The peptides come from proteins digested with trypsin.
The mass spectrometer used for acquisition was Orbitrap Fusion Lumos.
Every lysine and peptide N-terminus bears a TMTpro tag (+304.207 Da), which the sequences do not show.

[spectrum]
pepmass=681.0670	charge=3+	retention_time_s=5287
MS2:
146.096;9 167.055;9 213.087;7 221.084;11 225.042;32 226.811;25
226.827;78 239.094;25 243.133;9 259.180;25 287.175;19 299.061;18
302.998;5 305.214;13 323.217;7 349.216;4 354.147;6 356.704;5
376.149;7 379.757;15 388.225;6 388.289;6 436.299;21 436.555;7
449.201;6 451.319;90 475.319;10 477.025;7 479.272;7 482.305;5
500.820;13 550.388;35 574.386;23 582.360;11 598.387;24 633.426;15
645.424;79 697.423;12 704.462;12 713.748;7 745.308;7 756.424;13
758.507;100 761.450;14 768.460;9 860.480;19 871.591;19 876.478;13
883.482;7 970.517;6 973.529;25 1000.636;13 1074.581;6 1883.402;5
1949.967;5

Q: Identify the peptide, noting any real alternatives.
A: GLVALIEASDAM(+15.99)VK
Estimated confidence: near certain

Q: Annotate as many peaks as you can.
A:
int IE	243.133
intact tag	305.214
y3++	349.216
y1	451.319
b2	475.319
y2	550.388
b3	574.386
y3-CH4SO	633.426
b4	645.424
y3	697.423
y4-CH4SO	704.462
b5	758.507
y4	768.460
b6	871.591
y5	883.482
y6	970.517
b7	1000.636

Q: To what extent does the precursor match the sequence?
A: The calculated m/z comes out at 681.0668, for an error of +0.3 ppm.

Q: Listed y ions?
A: y1, y2, y3, y4, y5 and y6.

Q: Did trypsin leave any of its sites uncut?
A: It has none.